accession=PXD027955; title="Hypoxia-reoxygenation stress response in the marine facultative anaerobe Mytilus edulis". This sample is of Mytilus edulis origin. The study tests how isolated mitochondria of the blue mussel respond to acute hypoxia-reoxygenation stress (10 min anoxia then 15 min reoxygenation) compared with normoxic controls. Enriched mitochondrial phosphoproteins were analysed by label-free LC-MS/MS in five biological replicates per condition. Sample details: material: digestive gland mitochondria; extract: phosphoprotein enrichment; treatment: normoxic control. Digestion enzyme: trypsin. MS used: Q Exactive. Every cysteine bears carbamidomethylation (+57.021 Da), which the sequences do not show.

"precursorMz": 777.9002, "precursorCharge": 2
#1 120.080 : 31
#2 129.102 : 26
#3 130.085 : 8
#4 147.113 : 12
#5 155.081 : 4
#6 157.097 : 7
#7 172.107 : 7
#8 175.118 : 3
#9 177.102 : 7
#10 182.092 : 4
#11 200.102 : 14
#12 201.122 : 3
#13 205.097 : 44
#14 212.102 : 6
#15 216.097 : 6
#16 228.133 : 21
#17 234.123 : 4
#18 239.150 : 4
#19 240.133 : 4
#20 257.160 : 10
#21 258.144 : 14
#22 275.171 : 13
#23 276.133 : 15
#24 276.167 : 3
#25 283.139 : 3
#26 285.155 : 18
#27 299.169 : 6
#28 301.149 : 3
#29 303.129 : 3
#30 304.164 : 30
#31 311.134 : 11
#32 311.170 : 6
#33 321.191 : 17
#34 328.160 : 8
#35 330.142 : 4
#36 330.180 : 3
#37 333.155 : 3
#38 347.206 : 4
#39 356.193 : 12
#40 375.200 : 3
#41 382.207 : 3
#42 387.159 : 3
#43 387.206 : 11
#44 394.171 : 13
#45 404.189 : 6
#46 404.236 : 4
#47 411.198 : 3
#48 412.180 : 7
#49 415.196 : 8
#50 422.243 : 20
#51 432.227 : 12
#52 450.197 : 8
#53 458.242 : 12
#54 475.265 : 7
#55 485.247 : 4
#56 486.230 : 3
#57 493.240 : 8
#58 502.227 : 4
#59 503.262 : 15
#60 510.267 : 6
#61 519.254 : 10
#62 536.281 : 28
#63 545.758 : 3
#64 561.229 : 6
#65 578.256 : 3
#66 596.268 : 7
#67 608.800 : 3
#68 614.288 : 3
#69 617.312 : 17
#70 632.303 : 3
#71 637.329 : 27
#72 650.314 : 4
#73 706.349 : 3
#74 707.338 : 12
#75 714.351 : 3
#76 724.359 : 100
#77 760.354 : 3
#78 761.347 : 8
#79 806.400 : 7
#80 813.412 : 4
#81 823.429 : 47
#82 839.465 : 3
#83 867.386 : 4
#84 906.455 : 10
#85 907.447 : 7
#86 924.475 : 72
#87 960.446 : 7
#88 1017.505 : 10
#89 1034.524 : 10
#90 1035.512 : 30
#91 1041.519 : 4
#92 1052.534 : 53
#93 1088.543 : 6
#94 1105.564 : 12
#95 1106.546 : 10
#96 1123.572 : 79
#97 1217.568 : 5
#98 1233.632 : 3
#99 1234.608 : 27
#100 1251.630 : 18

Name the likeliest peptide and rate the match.
1. FGVQAQTVSTNFQK (confidence 0.99)

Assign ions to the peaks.
147.113 y1 | 275.171 y2 | 422.243 y3 | 536.281 y4 | 637.329 y5 | 724.359 y6 | 823.429 y7 | 924.475 y8 | 1052.534 y9 | 1123.572 y10 | 1251.630 y11 | 205.097 b2 | 304.164 b3 | 432.227 b4 | 503.262 b5 | 129.102 y1-H2O | 130.085 y1-NH3 | 257.160 y2-H2O | 258.144 y2-NH3 | 519.254 y4-NH3 | 706.349 y6-H2O | 707.338 y6-NH3 | 806.400 y7-NH3 | 907.447 y8-NH3 | 1034.524 y9-H2O | 1035.512 y9-NH3 | 1105.564 y10-H2O | 1106.546 y10-NH3 | 1234.608 y11-NH3 | 617.312 y11-H2O++ | 415.196 b4-NH3 | 485.247 b5-H2O | 486.230 b5-NH3 | 614.288 b6-NH3 | 714.351 b7-H2O | 177.102 a2 | 276.167 a3 | 475.265 a5 | 157.097 GV internal | 172.107 QA-CO internal | 200.102 QA internal | 201.122 TV internal | 216.097 TN internal | 228.133 VQ internal | 276.133 FQ internal | 283.139 AQT-H2O internal | 285.155 GVQ internal | 299.169 VQA internal | 301.149 AQT internal | 303.129 STN internal | 328.160 QAQ internal | 356.193 GVQA internal | 450.197 STNF internal | 120.080 Imm-F

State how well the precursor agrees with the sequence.
Since the calculated m/z is 777.8992, the error works out to +1.3 ppm.

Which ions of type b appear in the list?
b2, b3, b4 and b5.